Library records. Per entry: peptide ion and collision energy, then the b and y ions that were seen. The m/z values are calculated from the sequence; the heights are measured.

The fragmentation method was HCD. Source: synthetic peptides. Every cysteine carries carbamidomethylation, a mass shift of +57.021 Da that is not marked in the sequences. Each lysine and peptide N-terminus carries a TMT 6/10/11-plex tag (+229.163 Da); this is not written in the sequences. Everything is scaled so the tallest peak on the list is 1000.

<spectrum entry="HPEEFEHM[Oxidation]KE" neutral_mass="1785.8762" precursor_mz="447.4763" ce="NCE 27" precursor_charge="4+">
<peak_list>
<ion mz="148.060" abundance="20" ann="y1"/>
<ion mz="184.118" abundance="80" ann="b1^2"/>
<ion mz="297.166" abundance="90" ann="b3^2"/>
<ion mz="326.681" abundance="20" ann="y3^2"/>
<ion mz="361.687" abundance="80" ann="b4^2"/>
<ion mz="367.229" abundance="1000" ann="b1"/>
<ion mz="379.184" abundance="160" ann="b7^3"/>
<ion mz="395.210" abundance="100" ann="y4^2"/>
<ion mz="428.196" abundance="110" ann="b8^3"/>
<ion mz="435.221" abundance="60" ann="b5^2"/>
<ion mz="474.225" abundance="670" ann="y9^3"/>
<ion mz="499.743" abundance="180" ann="b6^2"/>
<ion mz="505.318" abundance="300" ann="y2"/>
<ion mz="533.265" abundance="90" ann="y6^2"/>
<ion mz="568.272" abundance="80" ann="b7^2"/>
<ion mz="593.324" abundance="30" ann="b3"/>
<ion mz="597.787" abundance="160" ann="y7^2"/>
<ion mz="652.354" abundance="130" ann="y3"/>
<ion mz="662.308" abundance="160" ann="y8^2"/>
<ion mz="710.834" abundance="70" ann="y9^2"/>
<ion mz="722.367" abundance="50" ann="b4"/>
<ion mz="998.478" abundance="110" ann="b6"/>
</peak_list>
</spectrum>

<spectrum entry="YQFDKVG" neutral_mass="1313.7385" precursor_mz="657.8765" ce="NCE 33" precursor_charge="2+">
<peak_list>
<ion mz="393.234" abundance="490" ann="b1"/>
<ion mz="521.292" abundance="330" ann="b2"/>
<ion mz="532.366" abundance="1000" ann="y3"/>
<ion mz="570.826" abundance="470" ann="b5^2"/>
<ion mz="620.361" abundance="510" ann="b6^2"/>
<ion mz="647.393" abundance="180" ann="y4"/>
<ion mz="668.361" abundance="130" ann="b3"/>
<ion mz="783.387" abundance="660" ann="b4"/>
<ion mz="794.461" abundance="210" ann="y5"/>
<ion mz="922.520" abundance="230" ann="y6"/>
</peak_list>
</spectrum>

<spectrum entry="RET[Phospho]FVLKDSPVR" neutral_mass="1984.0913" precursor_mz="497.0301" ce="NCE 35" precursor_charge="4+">
<peak_list>
<ion mz="175.119" abundance="590" ann="y1"/>
<ion mz="193.639" abundance="140" ann="b1^2"/>
<ion mz="258.161" abundance="300" ann="b2^2"/>
<ion mz="274.187" abundance="40" ann="y2"/>
<ion mz="348.668" abundance="240" ann="b3^2"/>
<ion mz="371.240" abundance="90" ann="y3"/>
<ion mz="458.272" abundance="820" ann="y4"/>
<ion mz="465.782" abundance="370" ann="y6^2"/>
<ion mz="471.607" abundance="90" ann="b7^3"/>
<ion mz="471.736" abundance="180" ann="b5^2"/>
<ion mz="509.949" abundance="280" ann="b8^3"/>
<ion mz="515.314" abundance="30" ann="b2"/>
<ion mz="522.324" abundance="1000" ann="y7^2"/>
<ion mz="528.278" abundance="40" ann="b6^2"/>
<ion mz="538.960" abundance="190" ann="b9^3"/>
<ion mz="571.858" abundance="430" ann="y8^2"/>
<ion mz="573.299" abundance="110" ann="y5"/>
<ion mz="604.334" abundance="90" ann="b11^3"/>
<ion mz="645.393" abundance="820" ann="y9^2"/>
</peak_list>
</spectrum>

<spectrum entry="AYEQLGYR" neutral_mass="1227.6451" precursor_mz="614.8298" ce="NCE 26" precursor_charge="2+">
<peak_list>
<ion mz="175.119" abundance="940" ann="y1"/>
<ion mz="301.207" abundance="550" ann="b1"/>
<ion mz="338.182" abundance="40" ann="y2"/>
<ion mz="395.204" abundance="130" ann="y3"/>
<ion mz="464.271" abundance="210" ann="b2"/>
<ion mz="508.288" abundance="110" ann="y4"/>
<ion mz="593.313" abundance="1000" ann="b3"/>
<ion mz="636.346" abundance="810" ann="y5"/>
<ion mz="721.372" abundance="610" ann="b4"/>
<ion mz="765.389" abundance="180" ann="y6"/>
<ion mz="834.456" abundance="700" ann="b5"/>
<ion mz="891.477" abundance="890" ann="b6"/>
<ion mz="928.452" abundance="560" ann="y7"/>
<ion mz="1054.541" abundance="600" ann="b7"/>
</peak_list>
</spectrum>

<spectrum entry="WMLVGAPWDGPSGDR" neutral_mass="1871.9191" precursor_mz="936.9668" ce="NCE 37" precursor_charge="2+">
<peak_list>
<ion mz="175.119" abundance="170" ann="y1"/>
<ion mz="347.167" abundance="20" ann="y3"/>
<ion mz="416.250" abundance="250" ann="b1"/>
<ion mz="531.252" abundance="30" ann="y5"/>
<ion mz="547.290" abundance="310" ann="b2"/>
<ion mz="588.274" abundance="1000" ann="y6"/>
<ion mz="660.374" abundance="280" ann="b3"/>
<ion mz="703.301" abundance="20" ann="y7"/>
<ion mz="759.443" abundance="150" ann="b4"/>
<ion mz="816.464" abundance="170" ann="b5"/>
<ion mz="887.501" abundance="150" ann="b6"/>
<ion mz="986.433" abundance="90" ann="y9"/>
<ion mz="1057.470" abundance="20" ann="y10"/>
<ion mz="1114.491" abundance="110" ann="y11"/>
<ion mz="1213.560" abundance="60" ann="y12"/>
<ion mz="1285.660" abundance="50" ann="b9"/>
<ion mz="1326.644" abundance="40" ann="y13"/>
<ion mz="1457.684" abundance="60" ann="y14"/>
</peak_list>
</spectrum>

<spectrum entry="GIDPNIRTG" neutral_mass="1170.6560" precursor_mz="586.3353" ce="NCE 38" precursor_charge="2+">
<peak_list>
<ion mz="177.087" abundance="30" ann="y2"/>
<ion mz="287.192" abundance="70" ann="b1"/>
<ion mz="333.188" abundance="20" ann="y3"/>
<ion mz="400.276" abundance="80" ann="b2"/>
<ion mz="446.272" abundance="20" ann="y4"/>
<ion mz="498.295" abundance="60" ann="b7^2"/>
<ion mz="515.303" abundance="940" ann="b3"/>
<ion mz="612.355" abundance="30" ann="b4"/>
<ion mz="657.368" abundance="1000" ann="y6"/>
<ion mz="726.398" abundance="130" ann="b5"/>
<ion mz="772.395" abundance="10" ann="y7"/>
<ion mz="839.482" abundance="20" ann="b6"/>
</peak_list>
</spectrum>